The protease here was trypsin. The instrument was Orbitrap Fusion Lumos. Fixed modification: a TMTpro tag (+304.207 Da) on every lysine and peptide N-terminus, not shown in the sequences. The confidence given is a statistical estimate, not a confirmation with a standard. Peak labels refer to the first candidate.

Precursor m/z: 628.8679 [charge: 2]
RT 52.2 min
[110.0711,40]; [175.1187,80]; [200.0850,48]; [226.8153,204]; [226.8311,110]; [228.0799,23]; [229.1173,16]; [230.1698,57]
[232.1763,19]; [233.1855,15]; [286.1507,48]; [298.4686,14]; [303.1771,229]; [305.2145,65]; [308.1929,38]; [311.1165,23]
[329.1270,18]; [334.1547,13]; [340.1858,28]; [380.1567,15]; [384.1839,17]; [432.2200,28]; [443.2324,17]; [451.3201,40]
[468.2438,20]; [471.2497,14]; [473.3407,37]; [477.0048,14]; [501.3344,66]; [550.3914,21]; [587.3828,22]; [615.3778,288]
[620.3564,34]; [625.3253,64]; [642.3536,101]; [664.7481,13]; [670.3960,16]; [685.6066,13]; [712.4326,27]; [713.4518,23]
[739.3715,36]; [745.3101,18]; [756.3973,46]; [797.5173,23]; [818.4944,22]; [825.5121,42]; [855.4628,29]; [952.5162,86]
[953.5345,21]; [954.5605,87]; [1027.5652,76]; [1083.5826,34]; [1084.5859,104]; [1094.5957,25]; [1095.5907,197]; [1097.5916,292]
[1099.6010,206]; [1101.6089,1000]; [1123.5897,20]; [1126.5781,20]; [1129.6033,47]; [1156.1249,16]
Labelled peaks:
m/z 175.1187: y1
m/z 303.1771: y2
m/z 432.2200: y3
m/z 642.3536: y5
m/z 756.3973: y6
m/z 855.4628: y7
m/z 501.3344: b2
m/z 615.3778: b3
m/z 712.4326: b4
m/z 825.5121: b5
m/z 954.5605: b6
m/z 286.1507: y2-NH3
m/z 625.3253: y5-NH3
m/z 739.3715: y6-NH3
m/z 473.3407: a2
m/z 587.3828: a3
m/z 797.5173: a5
m/z 620.3564: precursor-NH3++
m/z 340.1858: internal PLE
m/z 468.2438: internal PLEQ
m/z 305.2145: intact tag
Shortlist:
1. PVNPLEQR: 0.99
Modified residues: only the fixed ones; Explained intensity: 32%; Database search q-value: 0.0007; Neutral mass: 1255.721 Da; Stretches of unproven order: none